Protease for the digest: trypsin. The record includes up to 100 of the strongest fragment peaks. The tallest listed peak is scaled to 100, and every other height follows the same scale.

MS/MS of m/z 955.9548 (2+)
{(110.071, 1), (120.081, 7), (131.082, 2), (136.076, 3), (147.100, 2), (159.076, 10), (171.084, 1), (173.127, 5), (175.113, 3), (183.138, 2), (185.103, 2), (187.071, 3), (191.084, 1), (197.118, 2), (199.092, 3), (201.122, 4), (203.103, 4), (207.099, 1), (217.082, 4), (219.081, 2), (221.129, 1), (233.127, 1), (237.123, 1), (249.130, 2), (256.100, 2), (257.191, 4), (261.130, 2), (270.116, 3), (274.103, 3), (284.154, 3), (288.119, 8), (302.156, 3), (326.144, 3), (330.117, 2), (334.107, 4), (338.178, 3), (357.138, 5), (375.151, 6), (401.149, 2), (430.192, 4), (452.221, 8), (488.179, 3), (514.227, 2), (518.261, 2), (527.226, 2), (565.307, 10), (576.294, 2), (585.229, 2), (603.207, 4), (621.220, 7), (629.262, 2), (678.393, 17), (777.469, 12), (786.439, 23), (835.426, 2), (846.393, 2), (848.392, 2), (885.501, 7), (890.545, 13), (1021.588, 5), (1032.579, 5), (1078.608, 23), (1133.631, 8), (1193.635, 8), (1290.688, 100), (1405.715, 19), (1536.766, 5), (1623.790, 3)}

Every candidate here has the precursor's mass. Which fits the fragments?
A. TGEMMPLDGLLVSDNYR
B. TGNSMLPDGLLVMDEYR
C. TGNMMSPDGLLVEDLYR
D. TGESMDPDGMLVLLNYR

TGESMDPDGMLVLLNYR, candidate D. Matched b and y ions stand at 6 for A, 2 for B, 2 for C and 17 for D.

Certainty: almost certain, 99%
Marked peaks: 1290.688 (y11), 1078.608 (y9), 1405.715 (y12), 678.393 (y5), 890.545 (y7), 777.469 (y6), 565.307 (y4), 159.076 (b2), 288.119 (b3), 452.221 (y3), 1193.635 (y10), 621.220 (b6), 375.151 (b4), 1536.766 (y13), 357.138 (b4-H2O), 1021.588 (y8), 603.207 (b6-H2O), 334.107 (internal SMD), 217.082 (internal ES), 338.178 (y2), 1623.790 (y14), 488.179 (b5-H2O), 136.076 (imm(Y)), 274.103 (internal GES), 187.071 (internal GE), 401.149 (internal PDGM), 219.081 (internal SM), 131.082 (a2), 191.084 (internal SM-CO)